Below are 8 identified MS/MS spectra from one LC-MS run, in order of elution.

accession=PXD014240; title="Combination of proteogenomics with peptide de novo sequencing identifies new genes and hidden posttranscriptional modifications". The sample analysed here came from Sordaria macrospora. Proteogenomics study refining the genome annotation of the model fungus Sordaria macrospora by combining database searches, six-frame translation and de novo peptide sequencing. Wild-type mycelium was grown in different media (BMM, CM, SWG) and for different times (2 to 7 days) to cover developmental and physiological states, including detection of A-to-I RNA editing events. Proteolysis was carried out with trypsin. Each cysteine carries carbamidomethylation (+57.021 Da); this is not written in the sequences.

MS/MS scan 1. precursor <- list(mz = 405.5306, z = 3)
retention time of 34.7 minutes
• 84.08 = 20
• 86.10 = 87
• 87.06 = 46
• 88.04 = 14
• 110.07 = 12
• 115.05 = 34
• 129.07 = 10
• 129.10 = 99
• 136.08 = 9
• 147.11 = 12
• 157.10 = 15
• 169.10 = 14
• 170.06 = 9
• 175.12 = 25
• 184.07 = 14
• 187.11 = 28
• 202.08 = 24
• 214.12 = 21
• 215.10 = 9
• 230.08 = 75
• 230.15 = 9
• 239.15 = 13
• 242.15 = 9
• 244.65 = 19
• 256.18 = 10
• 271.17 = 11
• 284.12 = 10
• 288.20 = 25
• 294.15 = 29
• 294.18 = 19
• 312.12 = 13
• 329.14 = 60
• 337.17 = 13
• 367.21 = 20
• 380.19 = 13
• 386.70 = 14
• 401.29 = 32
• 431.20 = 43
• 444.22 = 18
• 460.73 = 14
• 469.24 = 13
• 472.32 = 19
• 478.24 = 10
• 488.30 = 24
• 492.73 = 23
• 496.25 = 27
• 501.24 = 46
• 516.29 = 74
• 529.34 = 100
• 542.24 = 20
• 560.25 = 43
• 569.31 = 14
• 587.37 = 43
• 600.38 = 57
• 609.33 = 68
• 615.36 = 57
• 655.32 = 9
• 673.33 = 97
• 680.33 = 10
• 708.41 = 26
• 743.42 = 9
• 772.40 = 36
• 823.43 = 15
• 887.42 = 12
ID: GGVNDVLEHM(+15.99)K
P(correct): 0.90
Monoisotopic mass: 1213.5761 Da; Bond coverage: 9 of 10
Ions assigned:
• 84.08 = 20 immonium K-NH3
• 86.10 = 87 immonium L/I
• 87.06 = 46 a2
• 88.04 = 14 immonium D
• 110.07 = 12 immonium H
• 115.05 = 34 b2
• 129.07 = 10 ?
• 129.10 = 99 y1-H2O
• 136.08 = 9 ?
• 147.11 = 12 y1
• 157.10 = 15 ?
• 169.10 = 14 ?
• 170.06 = 9 ?
• 175.12 = 25 ?
• 184.07 = 14 ?
• 187.11 = 28 ?
• 202.08 = 24 ?
• 214.12 = 21 b3
• 215.10 = 9 ?
• 230.08 = 75 ?
• 230.15 = 9 y2-CH4SO
• 239.15 = 13 ?
• 242.15 = 9 ?
• 244.65 = 19 ?
• 256.18 = 10 ?
• 271.17 = 11 ?
• 284.12 = 10 ?
• 288.20 = 25 ?
• 294.15 = 29 y2
• 294.18 = 19 ?
• 312.12 = 13 ?
• 329.14 = 60 int(VND)
• 337.17 = 13 y5 2+
• 367.21 = 20 y3-CH4SO
• 380.19 = 13 int(LEH)
• 386.70 = 14 y6 2+
• 401.29 = 32 ?
• 431.20 = 43 y3
• 444.22 = 18 y7 2+
• 460.73 = 14 ?
• 469.24 = 13 y8-CH4SO 2+
• 472.32 = 19 ?
• 478.24 = 10 ?
• 488.30 = 24 ?
• 492.73 = 23 y8-NH3 2+
• 496.25 = 27 y4-CH4SO
• 501.24 = 46 y8 2+
• 516.29 = 74 ?
• 529.34 = 100 ?
• 542.24 = 20 y4-H2O
• 560.25 = 43 y4
• 569.31 = 14 ?
• 587.37 = 43 ?
• 600.38 = 57 ?
• 609.33 = 68 y5-CH4SO
• 615.36 = 57 ?
• 655.32 = 9 y5-H2O
• 673.33 = 97 y5
• 680.33 = 10 ?
• 708.41 = 26 ?
• 743.42 = 9 ?
• 772.40 = 36 y6
• 823.43 = 15 y7-CH4SO
• 887.42 = 12 y7
Probably mixed in: VRPYVAGAILR, charge 3, m/z 405.58; its peaks: 175.12: y1, 256.18: b2, 288.20: y2, 401.29: y3, 472.32: y4, 516.29: b4, 529.34: y5, 600.38: y6, 615.36: b5, 743.42: b7

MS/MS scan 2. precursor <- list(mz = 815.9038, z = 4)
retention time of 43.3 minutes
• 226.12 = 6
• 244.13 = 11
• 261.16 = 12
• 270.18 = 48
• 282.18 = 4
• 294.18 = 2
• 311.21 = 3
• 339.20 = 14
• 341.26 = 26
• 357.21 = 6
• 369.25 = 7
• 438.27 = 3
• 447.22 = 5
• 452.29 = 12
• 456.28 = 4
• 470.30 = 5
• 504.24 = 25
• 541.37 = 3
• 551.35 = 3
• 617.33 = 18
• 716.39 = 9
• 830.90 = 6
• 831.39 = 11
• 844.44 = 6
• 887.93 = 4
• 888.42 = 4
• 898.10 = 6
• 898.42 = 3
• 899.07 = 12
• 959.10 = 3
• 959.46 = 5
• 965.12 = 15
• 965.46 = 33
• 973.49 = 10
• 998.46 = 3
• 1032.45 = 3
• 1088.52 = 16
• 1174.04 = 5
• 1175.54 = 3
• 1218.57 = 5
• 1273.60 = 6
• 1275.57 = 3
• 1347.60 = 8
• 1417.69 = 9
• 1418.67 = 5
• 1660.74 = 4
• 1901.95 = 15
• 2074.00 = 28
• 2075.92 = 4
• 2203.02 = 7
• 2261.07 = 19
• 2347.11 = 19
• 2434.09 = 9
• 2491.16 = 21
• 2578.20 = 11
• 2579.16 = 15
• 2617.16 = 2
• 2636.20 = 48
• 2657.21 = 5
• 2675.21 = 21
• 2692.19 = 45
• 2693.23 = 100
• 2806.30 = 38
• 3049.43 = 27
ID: VLGVSLGGSGSSGEGDKLGGEGSGKDEQVLGGEGGK
P(correct): 0.99
Monoisotopic mass: 3259.5804 Da; Bond coverage: 20 of 35
Ions assigned:
• 226.12 = 6 ?
• 244.13 = 11 y3-NH3
• 261.16 = 12 y3
• 270.18 = 48 b3
• 282.18 = 4 ?
• 294.18 = 2 ?
• 311.21 = 3 ?
• 339.20 = 14 ?
• 341.26 = 26 a4
• 357.21 = 6 int(DKL)
• 369.25 = 7 b4
• 438.27 = 3 b5-H2O
• 447.22 = 5 y5
• 452.29 = 12 ?
• 456.28 = 4 b5
• 470.30 = 5 ?
• 504.24 = 25 y6
• 541.37 = 3 ?
• 551.35 = 3 b6-H2O
• 617.33 = 18 y7
• 716.39 = 9 y8
• 830.90 = 6 y18 2+
• 831.39 = 11 ?
• 844.44 = 6 y9
• 887.93 = 4 ?
• 888.42 = 4 ?
• 898.10 = 6 ?
• 898.42 = 3 ?
• 899.07 = 12 ?
• 959.10 = 3 ?
• 959.46 = 5 ?
• 965.12 = 15 ?
• 965.46 = 33 ?
• 973.49 = 10 y10
• 998.46 = 3 ?
• 1032.45 = 3 ?
• 1088.52 = 16 y11
• 1174.04 = 5 y25 2+
• 1175.54 = 3 ?
• 1218.57 = 5 ?
• 1273.60 = 6 ?
• 1275.57 = 3 ?
• 1347.60 = 8 ?
• 1417.69 = 9 y15
• 1418.67 = 5 ?
• 1660.74 = 4 ?
• 1901.95 = 15 y20
• 2074.00 = 28 y22
• 2075.92 = 4 ?
• 2203.02 = 7 y23
• 2261.07 = 19 ?
• 2347.11 = 19 y25
• 2434.09 = 9 ?
• 2491.16 = 21 y27
• 2578.20 = 11 y28
• 2579.16 = 15 ?
• 2617.16 = 2 y29-H2O
• 2636.20 = 48 ?
• 2657.21 = 5 ?
• 2675.21 = 21 y30-NH3
• 2692.19 = 45 y30
• 2693.23 = 100 ?
• 2806.30 = 38 ?
• 3049.43 = 27 ?

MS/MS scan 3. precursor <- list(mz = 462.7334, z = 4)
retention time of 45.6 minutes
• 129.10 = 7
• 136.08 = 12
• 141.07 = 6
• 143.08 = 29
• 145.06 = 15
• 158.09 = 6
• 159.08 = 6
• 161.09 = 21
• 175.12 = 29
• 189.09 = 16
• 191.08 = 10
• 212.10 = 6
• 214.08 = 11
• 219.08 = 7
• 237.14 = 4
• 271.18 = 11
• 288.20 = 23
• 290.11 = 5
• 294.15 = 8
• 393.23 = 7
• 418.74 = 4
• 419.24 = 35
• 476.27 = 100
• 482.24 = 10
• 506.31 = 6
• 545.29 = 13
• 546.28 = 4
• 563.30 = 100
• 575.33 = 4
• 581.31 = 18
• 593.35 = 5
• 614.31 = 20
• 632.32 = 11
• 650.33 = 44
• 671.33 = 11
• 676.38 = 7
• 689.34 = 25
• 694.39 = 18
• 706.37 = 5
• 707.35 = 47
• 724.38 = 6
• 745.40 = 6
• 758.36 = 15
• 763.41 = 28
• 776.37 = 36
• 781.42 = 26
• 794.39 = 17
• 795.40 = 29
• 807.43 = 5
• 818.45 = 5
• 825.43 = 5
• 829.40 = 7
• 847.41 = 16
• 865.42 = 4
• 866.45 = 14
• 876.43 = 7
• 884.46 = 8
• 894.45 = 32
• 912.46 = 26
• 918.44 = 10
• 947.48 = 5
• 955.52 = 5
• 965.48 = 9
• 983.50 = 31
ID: STGVHVLSMAASGSSGMLR
P(correct): 0.99
Monoisotopic mass: 1846.9030 Da; Bond coverage: 15 of 18
Ions assigned:
• 129.10 = 7 ?
• 136.08 = 12 ?
• 141.07 = 6 int(TG-H2O)
• 143.08 = 29 int(AA)
• 145.06 = 15 int(SG)
• 158.09 = 6 y1-NH3
• 159.08 = 6 int(TG)
• 161.09 = 21 a2
• 175.12 = 29 y1
• 189.09 = 16 b2
• 191.08 = 10 int(SM-CO)
• 212.10 = 6 ?
• 214.08 = 11 ?
• 219.08 = 7 int(SM)
• 237.14 = 4 int(VH)
• 271.18 = 11 y2-NH3
• 288.20 = 23 y2
• 290.11 = 5 int(SMA)
• 294.15 = 8 int(GVH)
• 393.23 = 7 int(GVHV)
• 418.74 = 4 ?
• 419.24 = 35 y3
• 476.27 = 100 y4
• 482.24 = 10 b5
• 506.31 = 6 ?
• 545.29 = 13 y5-H2O
• 546.28 = 4 ?
• 563.30 = 100 y5
• 575.33 = 4 ?
• 581.31 = 18 b6
• 593.35 = 5 ?
• 614.31 = 20 ?
• 632.32 = 11 y6-H2O
• 650.33 = 44 y6
• 671.33 = 11 ?
• 676.38 = 7 b7-H2O
• 689.34 = 25 y7-H2O
• 694.39 = 18 b7
• 706.37 = 5 ?
• 707.35 = 47 y7
• 724.38 = 6 ?
• 745.40 = 6 ?
• 758.36 = 15 ?
• 763.41 = 28 b8-H2O
• 776.37 = 36 y8-H2O
• 781.42 = 26 b8
• 794.39 = 17 y8
• 795.40 = 29 ?
• 807.43 = 5 ?
• 818.45 = 5 ?
• 825.43 = 5 ?
• 829.40 = 7 ?
• 847.41 = 16 y9-H2O
• 865.42 = 4 y9
• 866.45 = 14 ?
• 876.43 = 7 ?
• 884.46 = 8 ?
• 894.45 = 32 b9-H2O
• 912.46 = 26 b9
• 918.44 = 10 y10-H2O
• 947.48 = 5 ?
• 955.52 = 5 ?
• 965.48 = 9 b10-H2O
• 983.50 = 31 b10

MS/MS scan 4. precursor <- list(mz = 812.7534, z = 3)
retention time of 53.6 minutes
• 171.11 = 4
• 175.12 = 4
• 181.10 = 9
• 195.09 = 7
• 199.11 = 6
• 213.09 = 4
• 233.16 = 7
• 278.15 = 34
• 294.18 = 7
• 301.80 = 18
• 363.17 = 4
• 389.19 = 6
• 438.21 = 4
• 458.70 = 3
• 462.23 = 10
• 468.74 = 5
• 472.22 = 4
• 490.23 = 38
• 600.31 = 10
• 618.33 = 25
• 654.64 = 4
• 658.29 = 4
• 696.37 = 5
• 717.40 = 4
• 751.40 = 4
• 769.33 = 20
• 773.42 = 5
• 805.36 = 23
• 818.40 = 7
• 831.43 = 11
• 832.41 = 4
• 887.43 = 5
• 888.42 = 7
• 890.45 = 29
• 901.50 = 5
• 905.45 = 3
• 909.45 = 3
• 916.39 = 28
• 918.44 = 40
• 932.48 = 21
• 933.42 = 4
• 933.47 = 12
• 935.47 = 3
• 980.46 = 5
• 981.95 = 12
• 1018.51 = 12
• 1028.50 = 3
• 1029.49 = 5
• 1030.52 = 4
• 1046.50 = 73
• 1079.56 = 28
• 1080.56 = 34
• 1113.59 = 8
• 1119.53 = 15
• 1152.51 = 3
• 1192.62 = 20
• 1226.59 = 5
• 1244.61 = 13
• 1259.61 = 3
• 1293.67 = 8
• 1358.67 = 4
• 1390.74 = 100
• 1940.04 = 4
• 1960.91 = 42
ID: HGDKGYFIQPTIFTNVKPDMK
P(correct): 0.99
Monoisotopic mass: 2435.2308 Da; Bond coverage: 15 of 20
Ions assigned:
• 171.11 = 4 int(PT-CO)
• 175.12 = 4 ?
• 181.10 = 9 int(PT-H2O)
• 195.09 = 7 b2
• 199.11 = 6 int(PT)
• 213.09 = 4 int(PD)
• 233.16 = 7 ?
• 278.15 = 34 y2
• 294.18 = 7 ?
• 301.80 = 18 ?
• 363.17 = 4 int(FTN)
• 389.19 = 6 ?
• 438.21 = 4 b4
• 458.70 = 3 ?
• 462.23 = 10 int(FTNV)
• 468.74 = 5 ?
• 472.22 = 4 y4-H2O
• 490.23 = 38 y4
• 600.31 = 10 y5-H2O
• 618.33 = 25 y5
• 654.64 = 4 ?
• 658.29 = 4 b6
• 696.37 = 5 ?
• 717.40 = 4 y6
• 751.40 = 4 y13-NH3 2+
• 769.33 = 20 ?
• 773.42 = 5 ?
• 805.36 = 23 b7
• 818.40 = 7 ?
• 831.43 = 11 y7
• 832.41 = 4 ?
• 887.43 = 5 ?
• 888.42 = 7 ?
• 890.45 = 29 a8
• 901.50 = 5 ?
• 905.45 = 3 ?
• 909.45 = 3 ?
• 916.39 = 28 ?
• 918.44 = 40 b8
• 932.48 = 21 y8
• 933.42 = 4 ?
• 933.47 = 12 ?
• 935.47 = 3 ?
• 980.46 = 5 ?
• 981.95 = 12 ?
• 1018.51 = 12 a9
• 1028.50 = 3 b9-H2O
• 1029.49 = 5 b9-NH3
• 1030.52 = 4 ?
• 1046.50 = 73 b9
• 1079.56 = 28 y9
• 1080.56 = 34 ?
• 1113.59 = 8 ?
• 1119.53 = 15 ?
• 1152.51 = 3 ?
• 1192.62 = 20 y10
• 1226.59 = 5 b11-H2O
• 1244.61 = 13 b11
• 1259.61 = 3 ?
• 1293.67 = 8 y11
• 1358.67 = 4 ?
• 1390.74 = 100 y12
• 1940.04 = 4 ?
• 1960.91 = 42 ?

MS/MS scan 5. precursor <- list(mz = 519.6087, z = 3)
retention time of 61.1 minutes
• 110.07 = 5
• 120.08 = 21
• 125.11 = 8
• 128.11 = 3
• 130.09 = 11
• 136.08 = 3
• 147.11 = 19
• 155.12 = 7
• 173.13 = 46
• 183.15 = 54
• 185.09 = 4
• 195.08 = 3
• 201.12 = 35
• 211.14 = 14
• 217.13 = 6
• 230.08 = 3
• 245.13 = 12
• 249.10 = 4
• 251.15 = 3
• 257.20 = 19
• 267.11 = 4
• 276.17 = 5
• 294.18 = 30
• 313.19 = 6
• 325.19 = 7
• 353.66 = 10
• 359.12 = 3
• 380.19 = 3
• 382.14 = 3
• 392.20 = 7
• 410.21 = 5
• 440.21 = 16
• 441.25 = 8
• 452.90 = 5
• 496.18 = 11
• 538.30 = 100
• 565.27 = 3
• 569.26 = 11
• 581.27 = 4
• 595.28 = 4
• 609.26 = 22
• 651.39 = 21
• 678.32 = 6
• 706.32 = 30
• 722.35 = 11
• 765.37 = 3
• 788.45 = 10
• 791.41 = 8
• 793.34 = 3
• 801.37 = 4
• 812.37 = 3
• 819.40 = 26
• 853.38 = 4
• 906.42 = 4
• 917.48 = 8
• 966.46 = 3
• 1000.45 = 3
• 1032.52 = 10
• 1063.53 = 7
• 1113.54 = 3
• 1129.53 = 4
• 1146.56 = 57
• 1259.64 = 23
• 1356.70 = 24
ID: LSPINDEHLPFFK
P(correct): 0.99
Monoisotopic mass: 1555.8035 Da; Bond coverage: 11 of 12
Ions assigned:
• 110.07 = 5 ?
• 120.08 = 21 immonium F
• 125.11 = 8 ?
• 128.11 = 3 ?
• 130.09 = 11 y1-NH3
• 136.08 = 3 ?
• 147.11 = 19 y1
• 155.12 = 7 ?
• 173.13 = 46 a2
• 183.15 = 54 int(PI-CO)
• 185.09 = 4 int(SP)
• 195.08 = 3 ?
• 201.12 = 35 b2
• 211.14 = 14 int(PI)
• 217.13 = 6 int(PF-CO)
• 230.08 = 3 int(ND)
• 245.13 = 12 int(PF)
• 249.10 = 4 int(EH-H2O)
• 251.15 = 3 int(HL)
• 257.20 = 19 ?
• 267.11 = 4 int(EH)
• 276.17 = 5 y2-H2O
• 294.18 = 30 y2
• 313.19 = 6 ?
• 325.19 = 7 int(PIN)
• 353.66 = 10 ?
• 359.12 = 3 int(NDE)
• 380.19 = 3 int(EHL)
• 382.14 = 3 int(DEH)
• 392.20 = 7 int(PFF)
• 410.21 = 5 ?
• 440.21 = 16 int(PIND)
• 441.25 = 8 y3
• 452.90 = 5 y11 3+
• 496.18 = 11 int(NDEH)
• 538.30 = 100 y4
• 565.27 = 3 y9-NH3 2+
• 569.26 = 11 int(PINDE)
• 581.27 = 4 ?
• 595.28 = 4 ?
• 609.26 = 22 ?
• 651.39 = 21 y5
• 678.32 = 6 ?
• 706.32 = 30 int(PINDEH)
• 722.35 = 11 ?
• 765.37 = 3 ?
• 788.45 = 10 y6
• 791.41 = 8 ?
• 793.34 = 3 ?
• 801.37 = 4 ?
• 812.37 = 3 ?
• 819.40 = 26 ?
• 853.38 = 4 ?
• 906.42 = 4 b8
• 917.48 = 8 y7
• 966.46 = 3 ?
• 1000.45 = 3 ?
• 1032.52 = 10 y8
• 1063.53 = 7 ?
• 1113.54 = 3 ?
• 1129.53 = 4 y9-NH3
• 1146.56 = 57 y9
• 1259.64 = 23 y10
• 1356.70 = 24 y11

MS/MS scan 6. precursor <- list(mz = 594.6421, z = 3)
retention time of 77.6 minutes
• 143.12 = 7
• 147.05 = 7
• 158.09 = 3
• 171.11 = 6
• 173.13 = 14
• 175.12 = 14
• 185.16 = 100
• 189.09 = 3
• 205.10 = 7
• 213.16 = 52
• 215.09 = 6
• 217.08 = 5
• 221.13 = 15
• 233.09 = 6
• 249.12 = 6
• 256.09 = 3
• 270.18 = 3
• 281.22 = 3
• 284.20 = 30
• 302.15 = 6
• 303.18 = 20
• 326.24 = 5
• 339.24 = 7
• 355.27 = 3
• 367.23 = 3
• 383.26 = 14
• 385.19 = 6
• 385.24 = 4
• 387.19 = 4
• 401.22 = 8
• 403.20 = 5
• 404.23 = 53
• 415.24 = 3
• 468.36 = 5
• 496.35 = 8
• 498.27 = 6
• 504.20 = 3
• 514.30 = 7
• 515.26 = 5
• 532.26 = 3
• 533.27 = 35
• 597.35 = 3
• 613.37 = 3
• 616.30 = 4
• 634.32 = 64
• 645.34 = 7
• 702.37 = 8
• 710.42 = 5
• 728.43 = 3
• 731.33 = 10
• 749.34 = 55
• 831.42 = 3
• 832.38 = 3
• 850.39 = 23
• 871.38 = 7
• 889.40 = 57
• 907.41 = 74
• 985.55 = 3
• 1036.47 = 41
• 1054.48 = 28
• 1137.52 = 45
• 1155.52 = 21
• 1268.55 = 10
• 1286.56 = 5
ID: VILGLMTFGTDTETGAR
P(correct): 0.99
Monoisotopic mass: 1780.9029 Da; Bond coverage: 14 of 16
Ions assigned:
• 143.12 = 7 int(LG-CO)
• 147.05 = 7 ?
• 158.09 = 3 y1-NH3
• 171.11 = 6 int(LG)
• 173.13 = 14 ?
• 175.12 = 14 y1
• 185.16 = 100 a2
• 189.09 = 3 int(TD-CO)
• 205.10 = 7 int(FG)
• 213.16 = 52 b2
• 215.09 = 6 int(MT-H2O)
• 217.08 = 5 int(TD)
• 221.13 = 15 int(TF-CO)
• 233.09 = 6 int(MT)
• 249.12 = 6 int(TF)
• 256.09 = 3 ?
• 270.18 = 3 ?
• 281.22 = 3 ?
• 284.20 = 30 int(ILG)
• 302.15 = 6 int(GLM)
• 303.18 = 20 y3
• 326.24 = 5 b3
• 339.24 = 7 ?
• 355.27 = 3 a4
• 367.23 = 3 ?
• 383.26 = 14 b4
• 385.19 = 6 ?
• 385.24 = 4 ?
• 387.19 = 4 ?
• 401.22 = 8 ?
• 403.20 = 5 int(GLMT)
• 404.23 = 53 y4
• 415.24 = 3 int(LGLM)
• 468.36 = 5 a5
• 496.35 = 8 b5
• 498.27 = 6 ?
• 504.20 = 3 ?
• 514.30 = 7 ?
• 515.26 = 5 y5-H2O
• 532.26 = 3 ?
• 533.27 = 35 y5
• 597.35 = 3 ?
• 613.37 = 3 ?
• 616.30 = 4 y6-H2O
• 634.32 = 64 y6
• 645.34 = 7 ?
• 702.37 = 8 ?
• 710.42 = 5 b7-H2O
• 728.43 = 3 ?
• 731.33 = 10 y7-H2O
• 749.34 = 55 y7
• 831.42 = 3 ?
• 832.38 = 3 y8-H2O
• 850.39 = 23 y8
• 871.38 = 7 ?
• 889.40 = 57 y9-H2O
• 907.41 = 74 y9
• 985.55 = 3 ?
• 1036.47 = 41 y10-H2O
• 1054.48 = 28 y10
• 1137.52 = 45 y11-H2O
• 1155.52 = 21 y11
• 1268.55 = 10 y12-H2O
• 1286.56 = 5 y12

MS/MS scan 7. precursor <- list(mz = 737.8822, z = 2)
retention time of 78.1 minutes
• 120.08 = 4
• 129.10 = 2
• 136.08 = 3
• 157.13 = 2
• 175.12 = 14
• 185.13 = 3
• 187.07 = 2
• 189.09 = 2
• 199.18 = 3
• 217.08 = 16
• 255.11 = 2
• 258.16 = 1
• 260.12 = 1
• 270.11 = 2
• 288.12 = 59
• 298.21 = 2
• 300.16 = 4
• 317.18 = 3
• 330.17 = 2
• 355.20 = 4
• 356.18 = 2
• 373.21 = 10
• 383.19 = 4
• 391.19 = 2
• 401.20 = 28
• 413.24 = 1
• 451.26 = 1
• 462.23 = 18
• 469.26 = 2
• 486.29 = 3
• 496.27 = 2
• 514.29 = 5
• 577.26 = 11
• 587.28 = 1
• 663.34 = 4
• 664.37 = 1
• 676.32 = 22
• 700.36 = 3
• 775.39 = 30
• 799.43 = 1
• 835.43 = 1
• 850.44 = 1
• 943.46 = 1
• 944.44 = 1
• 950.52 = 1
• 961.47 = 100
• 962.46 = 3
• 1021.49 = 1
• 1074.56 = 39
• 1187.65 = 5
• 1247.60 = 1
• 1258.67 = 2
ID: TDALIWVVDATDR
P(correct): 0.99
Monoisotopic mass: 1473.7464 Da; Bond coverage: 10 of 12
Ions assigned:
• 120.08 = 4 ?
• 129.10 = 2 ?
• 136.08 = 3 ?
• 157.13 = 2 int(AL-CO)
• 175.12 = 14 y1
• 185.13 = 3 int(AL)
• 187.07 = 2 int(DA)
• 189.09 = 2 a2
• 199.18 = 3 ?
• 217.08 = 16 b2
• 255.11 = 2 ?
• 258.16 = 1 ?
• 260.12 = 1 a3
• 270.11 = 2 b3-H2O
• 288.12 = 59 b3
• 298.21 = 2 int(ALI)
• 300.16 = 4 ?
• 317.18 = 3 ?
• 330.17 = 2 ?
• 355.20 = 4 ?
• 356.18 = 2 ?
• 373.21 = 10 a4
• 383.19 = 4 b4-H2O
• 391.19 = 2 y3
• 401.20 = 28 b4
• 413.24 = 1 ?
• 451.26 = 1 ?
• 462.23 = 18 y4
• 469.26 = 2 ?
• 486.29 = 3 a5
• 496.27 = 2 b5-H2O
• 514.29 = 5 b5
• 577.26 = 11 y5
• 587.28 = 1 ?
• 663.34 = 4 ?
• 664.37 = 1 ?
• 676.32 = 22 y6
• 700.36 = 3 b6
• 775.39 = 30 y7
• 799.43 = 1 b7
• 835.43 = 1 ?
• 850.44 = 1 ?
• 943.46 = 1 y8-H2O
• 944.44 = 1 y8-NH3
• 950.52 = 1 ?
• 961.47 = 100 y8
• 962.46 = 3 ?
• 1021.49 = 1 ?
• 1074.56 = 39 y9
• 1187.65 = 5 y10
• 1247.60 = 1 ?
• 1258.67 = 2 y11

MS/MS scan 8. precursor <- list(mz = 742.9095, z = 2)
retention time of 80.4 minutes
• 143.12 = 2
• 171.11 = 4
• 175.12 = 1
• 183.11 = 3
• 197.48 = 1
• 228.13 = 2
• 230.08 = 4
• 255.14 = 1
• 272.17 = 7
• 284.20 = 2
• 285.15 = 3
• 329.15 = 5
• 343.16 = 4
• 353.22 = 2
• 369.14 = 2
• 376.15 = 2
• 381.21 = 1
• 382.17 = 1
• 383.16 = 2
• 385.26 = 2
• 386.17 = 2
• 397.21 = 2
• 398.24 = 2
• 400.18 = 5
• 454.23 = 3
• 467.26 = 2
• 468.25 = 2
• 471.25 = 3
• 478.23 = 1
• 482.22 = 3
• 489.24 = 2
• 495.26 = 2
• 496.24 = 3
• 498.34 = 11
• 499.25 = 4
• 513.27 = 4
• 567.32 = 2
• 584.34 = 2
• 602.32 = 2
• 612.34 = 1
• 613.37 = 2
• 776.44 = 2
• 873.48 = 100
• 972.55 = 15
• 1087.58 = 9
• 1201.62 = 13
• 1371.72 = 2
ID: IGINDVPYDLLPR
P(correct): 0.99
Monoisotopic mass: 1483.8035 Da; Bond coverage: 12 of 12
Ions assigned:
• 143.12 = 2 a2
• 171.11 = 4 b2
• 175.12 = 1 y1
• 183.11 = 3 ?
• 197.48 = 1 ?
• 228.13 = 2 int(IN)
• 230.08 = 4 int(ND)
• 255.14 = 1 y2-NH3
• 272.17 = 7 y2
• 284.20 = 2 b3
• 285.15 = 3 int(GIN)
• 329.15 = 5 int(NDV)
• 343.16 = 4 int(IND)
• 353.22 = 2 ?
• 369.14 = 2 ?
• 376.15 = 2 int(PYD)
• 381.21 = 1 b4-NH3
• 382.17 = 1 ?
• 383.16 = 2 ?
• 385.26 = 2 y3
• 386.17 = 2 ?
• 397.21 = 2 ?
• 398.24 = 2 b4
• 400.18 = 5 int(GIND)
• 454.23 = 3 ?
• 467.26 = 2 ?
• 468.25 = 2 ?
• 471.25 = 3 ?
• 478.23 = 1 ?
• 482.22 = 3 ?
• 489.24 = 2 int(PYDL)
• 495.26 = 2 b5-H2O
• 496.24 = 3 b5-NH3
• 498.34 = 11 y4
• 499.25 = 4 ?
• 513.27 = 4 b5
• 567.32 = 2 ?
• 584.34 = 2 a6
• 602.32 = 2 int(PYDLL)
• 612.34 = 1 b6
• 613.37 = 2 y5
• 776.44 = 2 y6
• 873.48 = 100 y7
• 972.55 = 15 y8
• 1087.58 = 9 y9
• 1201.62 = 13 y10
• 1371.72 = 2 y12